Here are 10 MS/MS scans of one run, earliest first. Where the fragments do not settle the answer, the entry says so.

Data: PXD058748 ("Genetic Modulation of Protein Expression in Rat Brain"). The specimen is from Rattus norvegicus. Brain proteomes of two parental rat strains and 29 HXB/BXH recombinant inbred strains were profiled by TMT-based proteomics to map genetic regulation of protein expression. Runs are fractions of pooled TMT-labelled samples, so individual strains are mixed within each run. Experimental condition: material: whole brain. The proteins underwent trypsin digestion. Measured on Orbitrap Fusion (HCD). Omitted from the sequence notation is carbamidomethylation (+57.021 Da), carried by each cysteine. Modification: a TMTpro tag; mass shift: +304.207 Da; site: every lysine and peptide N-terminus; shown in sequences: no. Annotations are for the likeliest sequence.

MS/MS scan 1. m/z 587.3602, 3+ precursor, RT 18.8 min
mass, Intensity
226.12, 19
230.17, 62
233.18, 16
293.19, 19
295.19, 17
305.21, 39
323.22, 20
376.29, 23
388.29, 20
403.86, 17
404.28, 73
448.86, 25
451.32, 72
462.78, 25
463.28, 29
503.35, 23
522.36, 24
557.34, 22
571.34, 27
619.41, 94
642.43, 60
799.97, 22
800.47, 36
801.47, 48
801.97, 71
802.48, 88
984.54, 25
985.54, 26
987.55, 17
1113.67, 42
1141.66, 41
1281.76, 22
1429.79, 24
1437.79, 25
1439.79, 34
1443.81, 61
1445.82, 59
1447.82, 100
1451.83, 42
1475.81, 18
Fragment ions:
451.32 → y1
522.36 → y2
619.41 → y3
404.28 → b1
503.35 → b2
1141.66 → b8
571.34 → b8++
801.47 → y5-H2O
987.55 → y7-NH3
642.43 → b3-NH3
462.78 → b6-NH3++
376.29 → a1
1113.67 → a8
226.12 → int(PQ)
305.21 → cleaved tag
463.28 → b6-NH3++ isotope
Suggested sequence: VVRPQGAEPAK (near certain, 99%)
PTMs: only the fixed ones
Calculated monoisotopic mass: 1759.0601 Da

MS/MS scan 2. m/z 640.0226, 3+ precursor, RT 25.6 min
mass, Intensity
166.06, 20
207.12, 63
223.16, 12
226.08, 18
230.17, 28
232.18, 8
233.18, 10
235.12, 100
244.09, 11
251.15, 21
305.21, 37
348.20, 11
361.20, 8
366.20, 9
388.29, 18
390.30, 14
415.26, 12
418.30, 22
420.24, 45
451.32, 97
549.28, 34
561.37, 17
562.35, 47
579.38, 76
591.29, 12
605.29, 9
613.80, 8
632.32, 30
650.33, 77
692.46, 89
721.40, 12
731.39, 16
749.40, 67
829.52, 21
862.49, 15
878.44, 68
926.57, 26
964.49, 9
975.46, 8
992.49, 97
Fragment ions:
451.32 → y1
579.38 → y2
692.46 → y3
829.52 → y4
415.26 → y4++
926.57 → y5
420.24 → b1
549.28 → b2
650.33 → b3
749.40 → b4
878.44 → b5
992.49 → b6
613.80 → b8++
561.37 → y2-H2O
562.35 → y2-NH3
632.32 → b3-H2O
731.39 → b4-H2O
975.46 → b6-NH3
605.29 → b8-NH3++
721.40 → a4
964.49 → a6
207.12 → int(PH-CO)
223.16 → int(HL-CO)
226.08 → int(EN-H2O)
235.12 → int(PH)
244.09 → int(EN)
251.15 → int(HL)
348.20 → int(PHL)
305.21 → cleaved tag
Suggested sequence: DETVENPHLQK (near certain, 99%)
PTMs: only the fixed ones
Calculated monoisotopic mass: 1917.0453 Da

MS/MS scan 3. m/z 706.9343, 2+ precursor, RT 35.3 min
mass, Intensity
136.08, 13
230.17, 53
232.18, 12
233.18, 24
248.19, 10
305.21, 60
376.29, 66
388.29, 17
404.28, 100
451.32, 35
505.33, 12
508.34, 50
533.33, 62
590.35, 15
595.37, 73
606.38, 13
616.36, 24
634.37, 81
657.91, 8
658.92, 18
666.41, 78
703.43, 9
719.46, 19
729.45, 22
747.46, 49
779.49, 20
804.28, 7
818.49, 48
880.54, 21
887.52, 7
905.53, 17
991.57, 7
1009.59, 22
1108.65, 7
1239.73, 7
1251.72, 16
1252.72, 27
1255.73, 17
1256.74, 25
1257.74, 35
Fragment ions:
451.32 → y1
508.34 → y2
595.37 → y3
666.41 → y4
779.49 → y5
880.54 → y6
1009.59 → y7
404.28 → b1
533.33 → b2
634.37 → b3
747.46 → b4
818.49 → b5
905.53 → b6
991.57 → y7-H2O
616.36 → b3-H2O
729.45 → b4-H2O
887.52 → b6-H2O
376.29 → a1
505.33 → a2
606.38 → a3
719.46 → a4
305.21 → cleaved tag
Suggested sequence: VETIASGK (near certain, 99%)
PTMs: only the fixed ones
Calculated monoisotopic mass: 1411.8532 Da

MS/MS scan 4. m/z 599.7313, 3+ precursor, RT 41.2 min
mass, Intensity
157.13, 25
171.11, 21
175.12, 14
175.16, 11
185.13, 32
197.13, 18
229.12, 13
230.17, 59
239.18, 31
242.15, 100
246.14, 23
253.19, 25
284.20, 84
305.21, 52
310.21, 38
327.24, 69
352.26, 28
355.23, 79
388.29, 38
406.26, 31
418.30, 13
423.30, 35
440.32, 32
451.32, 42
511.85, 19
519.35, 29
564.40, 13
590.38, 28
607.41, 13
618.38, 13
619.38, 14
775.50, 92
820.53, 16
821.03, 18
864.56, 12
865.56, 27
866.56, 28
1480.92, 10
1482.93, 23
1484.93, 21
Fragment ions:
451.32 → y1
564.40 → y2
775.50 → y4
406.26 → b1
519.35 → b2
590.38 → b3
511.85 → b4++
305.21 → cleaved tag
Suggested sequence: TLAKPNLK (near certain, 99%)
PTMs: only the fixed ones
Calculated monoisotopic mass: 1796.1705 Da

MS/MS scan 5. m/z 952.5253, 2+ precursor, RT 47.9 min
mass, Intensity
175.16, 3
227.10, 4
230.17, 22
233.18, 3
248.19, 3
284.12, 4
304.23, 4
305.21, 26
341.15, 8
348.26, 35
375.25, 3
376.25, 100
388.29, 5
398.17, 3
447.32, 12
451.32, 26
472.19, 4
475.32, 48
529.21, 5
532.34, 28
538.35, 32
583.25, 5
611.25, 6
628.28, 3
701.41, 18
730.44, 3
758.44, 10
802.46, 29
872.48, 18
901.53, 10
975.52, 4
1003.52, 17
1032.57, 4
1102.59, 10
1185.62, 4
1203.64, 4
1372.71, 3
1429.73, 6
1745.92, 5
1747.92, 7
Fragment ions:
451.32 → y1
538.35 → y2
701.41 → y3
802.46 → y4
901.53 → y5
1032.57 → y6
1372.71 → y9
1429.73 → y10
376.25 → b1
475.32 → b2
532.34 → b3
758.44 → b5
872.48 → b6
1003.52 → b7
1102.59 → b8
1203.64 → b9
1185.62 → b9-H2O
348.26 → a1
447.32 → a2
730.44 → a5
975.52 → a7
227.10 → int(PE)
284.12 → int(GPE)
341.15 → int(PEN)
398.17 → int(GPEN)
472.19 → int(PENM)
305.21 → cleaved tag
Suggested sequence: AVGPENMVTYSK (near certain, 99%)
PTMs: only the fixed ones
Calculated monoisotopic mass: 1903.0370 Da

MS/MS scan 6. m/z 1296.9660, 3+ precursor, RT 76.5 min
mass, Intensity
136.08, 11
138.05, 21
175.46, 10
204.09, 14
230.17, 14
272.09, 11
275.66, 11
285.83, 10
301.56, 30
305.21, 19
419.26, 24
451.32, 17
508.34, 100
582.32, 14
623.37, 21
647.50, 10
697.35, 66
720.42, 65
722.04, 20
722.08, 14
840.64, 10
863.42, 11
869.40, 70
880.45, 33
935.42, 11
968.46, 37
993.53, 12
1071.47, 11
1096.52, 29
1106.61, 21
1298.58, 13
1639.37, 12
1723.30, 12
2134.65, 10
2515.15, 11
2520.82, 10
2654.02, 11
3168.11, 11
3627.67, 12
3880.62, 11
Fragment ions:
451.32 → y1
508.34 → y2
623.37 → y3
720.42 → y4
880.45 → y5
993.53 → y6
1106.61 → y7
419.26 → b1
582.32 → b2
697.35 → b3
869.40 → b5
968.46 → b6
1096.52 → b7
1298.58 → b9
863.42 → y5-NH3
136.08 → immonium Y
305.21 → cleaved tag
Suggested sequence: NYDGDVQSDSVAQGYGSLGMM[Oxidation]TSVLICPDGK (toss-up, 45%); else NYDGDVQSDSVAQGYGSLGM[Oxidation]MTSVLICPDGK (toss-up, 40%)

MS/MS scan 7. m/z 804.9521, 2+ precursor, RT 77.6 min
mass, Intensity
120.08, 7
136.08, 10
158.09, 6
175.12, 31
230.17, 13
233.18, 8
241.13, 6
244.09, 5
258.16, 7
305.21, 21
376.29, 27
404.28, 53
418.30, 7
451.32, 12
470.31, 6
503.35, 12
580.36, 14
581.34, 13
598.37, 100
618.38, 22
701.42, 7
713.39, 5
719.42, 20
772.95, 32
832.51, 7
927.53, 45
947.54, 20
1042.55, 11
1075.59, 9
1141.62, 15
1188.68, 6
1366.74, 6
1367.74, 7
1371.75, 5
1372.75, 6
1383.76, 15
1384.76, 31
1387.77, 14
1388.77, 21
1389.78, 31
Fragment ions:
175.12 → y1
404.28 → b1
503.35 → b2
618.38 → b3
719.42 → b4
832.51 → b5
947.54 → b6
1075.59 → b7
1188.68 → b8
158.09 → y1-NH3
258.16 → y2-CH4SO
470.31 → y4-CH4SO
598.37 → y5-CH4SO
713.39 → y6-CH4SO
927.53 → y8-CH4SO
1042.55 → y9-CH4SO
1141.62 → y10-CH4SO
701.42 → b4-H2O
376.29 → a1
772.95 → precursor-CH4SO++
305.21 → cleaved tag
Suggested sequence: VVDTIDQLVM[Oxidation]R (near certain, 99%)
PTMs: oxidation on M10
Calculated monoisotopic mass: 1607.8877 Da

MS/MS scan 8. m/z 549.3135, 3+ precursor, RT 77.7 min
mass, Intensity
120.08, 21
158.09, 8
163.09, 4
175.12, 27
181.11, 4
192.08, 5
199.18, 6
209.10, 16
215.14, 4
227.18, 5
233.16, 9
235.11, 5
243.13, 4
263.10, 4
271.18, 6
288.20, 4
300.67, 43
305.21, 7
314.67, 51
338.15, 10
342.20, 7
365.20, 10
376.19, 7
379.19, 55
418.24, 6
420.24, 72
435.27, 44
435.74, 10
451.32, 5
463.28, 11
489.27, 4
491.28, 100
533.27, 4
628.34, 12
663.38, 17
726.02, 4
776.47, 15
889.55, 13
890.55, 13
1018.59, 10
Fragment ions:
175.12 → y1
288.20 → y2
435.27 → y3
663.38 → y5
776.47 → y6
889.55 → y7
1018.59 → y8
420.24 → b1
491.28 → b2
628.34 → b3
314.67 → b3++
379.19 → b4++
435.74 → b5++
158.09 → y1-NH3
271.18 → y2-NH3
418.24 → y3-NH3
533.27 → y4-NH3
463.28 → a2
181.11 → int(AH-CO)
199.18 → int(LI-CO)
209.10 → int(AH)
215.14 → int(EL-CO)
227.18 → int(LI)
235.11 → int(DF-CO)
243.13 → int(EL)
263.10 → int(DF)
338.15 → int(AHE)
342.20 → int(ILD)
376.19 → int(LDF)
489.27 → int(ILDF)
120.08 → immonium F
305.21 → cleaved tag
890.55 → y7 isotope
Suggested sequence: DAHELILDFIR (near certain, 99%)
PTMs: only the fixed ones
Calculated monoisotopic mass: 1644.9160 Da

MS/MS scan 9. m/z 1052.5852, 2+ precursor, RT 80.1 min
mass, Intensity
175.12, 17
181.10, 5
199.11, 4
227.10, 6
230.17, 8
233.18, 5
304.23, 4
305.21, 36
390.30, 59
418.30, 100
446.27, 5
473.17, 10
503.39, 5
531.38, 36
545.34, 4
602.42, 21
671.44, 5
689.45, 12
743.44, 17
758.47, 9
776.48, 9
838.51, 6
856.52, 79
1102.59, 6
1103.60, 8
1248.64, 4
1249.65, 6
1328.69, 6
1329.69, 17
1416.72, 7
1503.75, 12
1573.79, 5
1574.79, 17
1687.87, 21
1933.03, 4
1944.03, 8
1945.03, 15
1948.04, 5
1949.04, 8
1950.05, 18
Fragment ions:
175.12 → y1
446.27 → y4
545.34 → y5
743.44 → y7
856.52 → y8
1102.59 → y10
1328.69 → y12
1573.79 → y15
418.30 → b1
531.38 → b2
602.42 → b3
689.45 → b4
776.48 → b5
1248.64 → b9
838.51 → y8-H2O
671.44 → b4-H2O
758.47 → b5-H2O
390.30 → a1
503.39 → a2
181.10 → int(PT-H2O)
199.11 → int(PT)
227.10 → int(PE)
473.17 → int(PEMD)
305.21 → cleaved tag
1103.60 → y10 isotope
1249.65 → b9 isotope
Suggested sequence: IIASSPEMDLPTVSALR (near certain, 99%)
PTMs: only the fixed ones
Calculated monoisotopic mass: 2103.1570 Da

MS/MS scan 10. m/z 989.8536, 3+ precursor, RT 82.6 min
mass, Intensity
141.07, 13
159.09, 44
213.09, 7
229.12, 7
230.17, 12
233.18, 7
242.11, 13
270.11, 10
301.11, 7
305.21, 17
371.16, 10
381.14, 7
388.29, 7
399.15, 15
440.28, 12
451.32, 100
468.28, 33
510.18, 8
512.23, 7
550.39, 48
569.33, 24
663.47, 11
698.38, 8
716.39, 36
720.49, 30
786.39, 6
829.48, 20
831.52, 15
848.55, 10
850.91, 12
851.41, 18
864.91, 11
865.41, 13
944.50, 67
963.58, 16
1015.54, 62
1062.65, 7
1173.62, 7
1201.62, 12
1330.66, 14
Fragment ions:
451.32 → y1
550.39 → y2
663.47 → y3
720.49 → y4
848.55 → y5
963.58 → y6
1062.65 → y7
468.28 → b1
569.33 → b2
716.39 → b3
829.48 → b4
944.50 → b5
1015.54 → b6
1201.62 → b7
1330.66 → b8
831.52 → y5-NH3
698.38 → b3-H2O
440.28 → a1
1173.62 → a7
229.12 → int(LD)
301.11 → int(DQG)
159.09 → immonium W
305.21 → cleaved tag
Suggested sequence: YTFLDAWEGM[Oxidation]EELVDQGLVK (very likely, 90%)
PTMs: oxidation on M10
Calculated monoisotopic mass: 2966.5233 Da